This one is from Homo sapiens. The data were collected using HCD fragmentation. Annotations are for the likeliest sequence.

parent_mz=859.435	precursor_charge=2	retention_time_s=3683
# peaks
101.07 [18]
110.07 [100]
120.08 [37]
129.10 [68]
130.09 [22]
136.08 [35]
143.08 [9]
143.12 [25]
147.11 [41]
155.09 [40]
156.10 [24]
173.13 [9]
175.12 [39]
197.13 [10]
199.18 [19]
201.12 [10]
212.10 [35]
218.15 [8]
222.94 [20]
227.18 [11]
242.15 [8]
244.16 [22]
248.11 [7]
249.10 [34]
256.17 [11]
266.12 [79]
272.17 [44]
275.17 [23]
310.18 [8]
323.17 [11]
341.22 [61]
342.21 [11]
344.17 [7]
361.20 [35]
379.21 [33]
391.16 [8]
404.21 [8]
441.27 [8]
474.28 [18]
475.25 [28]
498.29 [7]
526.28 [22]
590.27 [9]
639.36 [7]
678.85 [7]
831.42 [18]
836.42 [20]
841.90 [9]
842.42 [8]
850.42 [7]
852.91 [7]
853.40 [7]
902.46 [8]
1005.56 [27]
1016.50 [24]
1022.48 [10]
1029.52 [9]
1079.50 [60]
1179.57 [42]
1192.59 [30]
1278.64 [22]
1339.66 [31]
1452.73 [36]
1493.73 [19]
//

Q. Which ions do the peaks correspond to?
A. y1 (147.11), y2 (218.15), y3 (275.17), y4 (404.21), y5 (475.25), y6 (590.27), y8 (836.42), y10 (1022.48), y11 (1079.50), y12 (1192.59), y13 (1339.66), y14 (1452.73), b2 (266.12), b3 (379.21), b4 (526.28), b5 (639.36), b9 (1029.52), y1-18 (129.10), y1-17 (130.09), y2-17 (201.12), b2-18 (248.11), b2-17 (249.10), b3-18 (361.20), prec-18^2 (850.42), int QL (242.15), int GGEF (391.16), Q immonium (101.07), H immonium (110.07), F immonium (120.08)

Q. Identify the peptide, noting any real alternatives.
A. HQLFIGGEFVDAEGAK (0.99)

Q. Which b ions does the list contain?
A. b2, b3, b4, b5 and b9.

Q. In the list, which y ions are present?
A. y1, y2, y3, y4, y5, y6, y8, y10, y11, y12, y13 and y14.

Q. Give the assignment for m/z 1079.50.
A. The ion observed at m/z 1079.50 is y11. It represents the last 11 residues (GGEFVDAEGAK), charge 1+.